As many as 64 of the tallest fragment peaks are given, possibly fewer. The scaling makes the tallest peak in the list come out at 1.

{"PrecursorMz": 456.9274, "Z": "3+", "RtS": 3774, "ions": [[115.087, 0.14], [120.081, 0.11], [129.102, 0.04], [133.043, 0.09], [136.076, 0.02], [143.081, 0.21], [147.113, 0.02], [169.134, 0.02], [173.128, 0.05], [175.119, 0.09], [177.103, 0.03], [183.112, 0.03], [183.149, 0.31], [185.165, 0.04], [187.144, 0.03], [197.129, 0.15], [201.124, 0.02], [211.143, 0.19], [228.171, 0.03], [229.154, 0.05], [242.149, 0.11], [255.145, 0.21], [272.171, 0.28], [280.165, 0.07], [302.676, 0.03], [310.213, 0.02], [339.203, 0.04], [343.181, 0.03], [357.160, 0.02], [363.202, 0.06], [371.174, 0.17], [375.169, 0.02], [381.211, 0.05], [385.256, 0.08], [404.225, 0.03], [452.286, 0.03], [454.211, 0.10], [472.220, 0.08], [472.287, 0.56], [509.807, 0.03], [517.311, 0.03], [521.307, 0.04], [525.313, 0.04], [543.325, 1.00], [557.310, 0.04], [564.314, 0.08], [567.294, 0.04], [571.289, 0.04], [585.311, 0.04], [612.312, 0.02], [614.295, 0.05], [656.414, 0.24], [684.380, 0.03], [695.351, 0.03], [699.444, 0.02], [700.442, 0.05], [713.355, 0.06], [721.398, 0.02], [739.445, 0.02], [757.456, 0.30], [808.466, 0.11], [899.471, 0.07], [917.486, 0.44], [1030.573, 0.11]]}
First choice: AAVPLC(cam)TLASIPR
Confidence in the match: near certain
Not ruled out: none
Formula: C60H105N17O17S
Calculated mass: 1367.7595 Da
Error: +0.6 ppm
Share of listed intensity explained: 80%
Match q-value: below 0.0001
Measured neutral mass: 1367.760 Da
Peaks accounted for: y_1 at 175.12 | y_2 at 272.17 | y_3 at 385.26 | y_4 at 472.29 | y_5 at 543.33 | y_6 at 656.41 | y_7 at 757.46 | y_8 at 917.49 | y_9 at 1030.57 | y_10²⁺ at 564.31 | b_2 at 143.08 | b_3 at 242.15 | b_4 at 339.20 | b_5 at 452.29 | b_6 at 612.31 | y_2-NH3 at 255.15 | y_5-H2O at 525.31 | y_7-H2O at 739.45 | y_8-H2O at 899.47 | b_7-H2O at 695.35 | a_2 at 115.09 | internal VP-CO at 169.13 | internal SI-CO at 173.13 | internal SI-H2O at 183.11 | internal PL-CO at 183.15 | internal VP at 197.13 | internal SI at 201.12 | internal PL at 211.14 | internal VPL at 310.21 | internal LC(cam)T-H2O at 357.16 | internal PLC(cam) at 371.17 | internal LC(cam)T at 375.17 | internal PLC(cam)T at 472.22 | imm(C(cam)) at 133.04

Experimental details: The sample was sourced from Sordaria macrospora. Recorded for this sample: strain: R19027 (wild type); genotype: wild type; genome: PRJNA391581; material: mycelium; time: 7 days; medium: BMM liquid medium; method: trypsin digestion, pH 8. Proteins were digested with trypsin.